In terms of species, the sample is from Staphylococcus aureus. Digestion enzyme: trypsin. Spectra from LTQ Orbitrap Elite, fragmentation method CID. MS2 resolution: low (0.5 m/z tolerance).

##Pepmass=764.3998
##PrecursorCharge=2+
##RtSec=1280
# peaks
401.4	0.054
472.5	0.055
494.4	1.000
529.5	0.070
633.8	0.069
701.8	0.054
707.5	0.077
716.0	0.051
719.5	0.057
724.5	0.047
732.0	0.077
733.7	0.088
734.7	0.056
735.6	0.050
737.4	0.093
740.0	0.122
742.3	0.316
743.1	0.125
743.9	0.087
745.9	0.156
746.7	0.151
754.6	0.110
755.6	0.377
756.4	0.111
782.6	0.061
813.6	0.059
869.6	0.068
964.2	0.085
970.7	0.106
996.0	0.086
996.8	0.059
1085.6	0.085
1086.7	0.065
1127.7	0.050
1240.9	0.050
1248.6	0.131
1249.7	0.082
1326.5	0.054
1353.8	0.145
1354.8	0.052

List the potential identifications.
* VYYDTSNRQILR (very high, 99%)

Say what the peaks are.
y3 401.4, y4 529.5, y8²⁺ 494.4, b9 1127.7, b11 1353.8, y6-NH3 782.6, y7-NH3 869.6, y8-NH3 970.7, y9-NH3 1085.6, y10-NH3 1248.6, precursor-H2O²⁺ 755.6, y9-NH3+i 1086.7, y10-NH3+i 1249.7, b11+i 1354.8

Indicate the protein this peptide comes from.
Coenzyme A disulfide reductase (cdr, Q99VC0), residues 372 to 383.

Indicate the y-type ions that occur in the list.
y3, y4 and y8.